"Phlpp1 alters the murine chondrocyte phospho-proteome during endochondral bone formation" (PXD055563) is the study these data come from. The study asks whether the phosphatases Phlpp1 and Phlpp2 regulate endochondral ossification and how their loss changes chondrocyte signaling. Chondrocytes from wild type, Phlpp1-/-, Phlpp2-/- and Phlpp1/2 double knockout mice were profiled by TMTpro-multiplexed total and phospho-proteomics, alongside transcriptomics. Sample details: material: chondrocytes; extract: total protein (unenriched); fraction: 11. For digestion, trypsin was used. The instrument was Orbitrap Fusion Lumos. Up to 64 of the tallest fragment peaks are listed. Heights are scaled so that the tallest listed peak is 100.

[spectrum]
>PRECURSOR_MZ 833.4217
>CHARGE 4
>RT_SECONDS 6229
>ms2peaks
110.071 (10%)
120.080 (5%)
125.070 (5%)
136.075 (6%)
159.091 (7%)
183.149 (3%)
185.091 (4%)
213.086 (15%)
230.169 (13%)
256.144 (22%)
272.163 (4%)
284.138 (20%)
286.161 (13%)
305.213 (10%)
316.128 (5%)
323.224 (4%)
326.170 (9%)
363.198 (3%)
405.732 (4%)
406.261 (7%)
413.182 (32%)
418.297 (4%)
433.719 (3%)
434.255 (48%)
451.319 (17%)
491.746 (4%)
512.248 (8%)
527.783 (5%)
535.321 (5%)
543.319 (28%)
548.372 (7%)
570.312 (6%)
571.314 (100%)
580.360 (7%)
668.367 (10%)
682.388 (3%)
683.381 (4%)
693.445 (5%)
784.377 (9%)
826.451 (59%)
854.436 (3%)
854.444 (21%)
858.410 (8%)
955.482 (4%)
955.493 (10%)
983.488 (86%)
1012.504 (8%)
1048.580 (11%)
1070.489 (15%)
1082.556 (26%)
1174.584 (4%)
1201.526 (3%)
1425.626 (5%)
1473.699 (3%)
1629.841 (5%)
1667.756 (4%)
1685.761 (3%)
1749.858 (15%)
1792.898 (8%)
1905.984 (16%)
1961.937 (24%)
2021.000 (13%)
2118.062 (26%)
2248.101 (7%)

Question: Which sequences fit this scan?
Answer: (+304.21)-EHPWEVMPDLYFYRDPEEIEK(+304.21) (near certain)

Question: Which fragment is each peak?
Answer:
110.07	imm H
120.08	imm F
136.08	imm Y
159.09	imm W
185.09	int(PD-CO)
213.09	int(PD)
256.14	int(PW-CO)
284.14	int(PW)
286.16	b2^2+
305.21	tag ion
316.13	int(WE)
326.17	int(PDL)
406.26	a1
413.18	int(PWE)
434.26	b1
451.32	y1
512.25	int(PWEV)
543.32	a2
571.31	b2
580.36	y2
668.37	b3
693.45	y3
826.45	a4
854.44	b4
955.49	a5
983.49	b5
1048.58	y6
1082.56	b6
1174.58	y16^2+
1629.84	y10
1792.90	y11
1905.98	y12
2021.00	y13
2118.06	y14